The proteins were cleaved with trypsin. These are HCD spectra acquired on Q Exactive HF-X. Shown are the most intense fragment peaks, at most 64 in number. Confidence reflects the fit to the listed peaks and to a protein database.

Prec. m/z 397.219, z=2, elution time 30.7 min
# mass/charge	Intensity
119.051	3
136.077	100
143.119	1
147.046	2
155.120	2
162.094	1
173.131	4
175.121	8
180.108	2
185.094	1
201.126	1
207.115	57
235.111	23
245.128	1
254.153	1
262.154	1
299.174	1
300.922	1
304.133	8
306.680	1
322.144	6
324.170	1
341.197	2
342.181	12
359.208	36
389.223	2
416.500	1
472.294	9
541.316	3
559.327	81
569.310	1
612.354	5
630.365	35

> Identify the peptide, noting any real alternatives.
YASLPSR
Est. probability: 0.99

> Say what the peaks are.
136.077 -> Y immonium; 173.131 -> internal SL-CO; 175.121 -> y1; 185.094 -> internal PS; 201.126 -> internal SL; 207.115 -> a2; 235.111 -> b2; 245.128 -> y2-NH3; 262.154 -> y2; 304.133 -> b3-H2O; 306.680 -> y6-H2O++; 322.144 -> b3; 341.197 -> y3-H2O; 342.181 -> y3-NH3; 359.208 -> y3; 472.294 -> y4; 541.316 -> y5-H2O; 559.327 -> y5; 612.354 -> y6-H2O; 630.365 -> y6

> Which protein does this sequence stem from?
Large ribosomal subunit protein uL10 (rplJ, A0AB35G161, Leuconostoc gelidum), residues 127 to 133 (not unique: other genes encoding it, 1).

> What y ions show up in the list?
y1, y2, y3, y4, y5 and y6.

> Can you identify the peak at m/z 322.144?
The peak at m/z 322.144 is assigned to b3, which represents the first 3 residues (YAS), charge 1+.

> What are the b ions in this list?
b2 and b3.